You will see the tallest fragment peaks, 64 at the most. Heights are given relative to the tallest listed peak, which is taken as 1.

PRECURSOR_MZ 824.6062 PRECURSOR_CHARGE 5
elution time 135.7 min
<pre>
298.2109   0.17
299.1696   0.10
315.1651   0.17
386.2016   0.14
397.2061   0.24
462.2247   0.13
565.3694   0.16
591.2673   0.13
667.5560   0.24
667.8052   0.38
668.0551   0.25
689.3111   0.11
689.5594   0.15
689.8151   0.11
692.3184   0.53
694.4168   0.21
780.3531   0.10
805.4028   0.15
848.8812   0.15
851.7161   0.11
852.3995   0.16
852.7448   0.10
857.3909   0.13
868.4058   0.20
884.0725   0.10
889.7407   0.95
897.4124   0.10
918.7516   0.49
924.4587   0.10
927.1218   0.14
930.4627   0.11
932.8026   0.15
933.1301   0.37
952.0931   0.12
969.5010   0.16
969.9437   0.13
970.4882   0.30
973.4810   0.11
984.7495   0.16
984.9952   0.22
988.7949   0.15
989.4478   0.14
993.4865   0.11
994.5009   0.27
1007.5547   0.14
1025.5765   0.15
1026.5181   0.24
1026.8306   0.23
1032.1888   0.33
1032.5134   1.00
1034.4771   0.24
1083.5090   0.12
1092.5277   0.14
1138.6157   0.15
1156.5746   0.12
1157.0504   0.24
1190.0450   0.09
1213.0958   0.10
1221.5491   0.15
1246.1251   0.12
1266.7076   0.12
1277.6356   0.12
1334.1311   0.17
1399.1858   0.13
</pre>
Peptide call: ILAPGIEPFSLQVSPQEM[Oxidation]VQEIHQVLMDREDTC[Carbamidomethyl]HR
Match probability: 0.90
Also possible: n/a
Mods: oxidation on M18 and carbamidomethylation on C33
Molecular formula: C177H284N50O57S3
Calculated mass: 4118.0024 Da
Matched intensity: 27%
Bonds covered: 13 of 34
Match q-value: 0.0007
Residues the ladder does not order: I1-A3, P4-I6, P8-S10, L11-Q12, E17-M18, V19-Q20, E21-I22, Q24-R35
Ions assigned: 780.3531 (y12^2); 848.8812 (y13^2); 969.9437 (y15^2); 1083.5090 (y17^2); 1221.5491 (y19^2); 857.3909 (y20^3); 889.7407 (y21^3); 918.7516 (y22^3); 298.2109 (b3); 565.3694 (b6); 694.4168 (b7); 1025.5765 (b10); 1266.7076 (b12); 1007.5547 (b10-H2O); 397.2061 (int PGIE)
Looks chimeric with: TVNALEIELQAQHNLRDSLENTLTESEAR/4 at m/z 824.42, with 315.1651 (b3); 386.2016 (b4); 692.3184 (y6); 805.4028 (y7)

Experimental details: Species listed for the study: Homo sapiens and Mus musculus. The digest was prepared with trypsin. Instrument of acquisition: Q Exactive.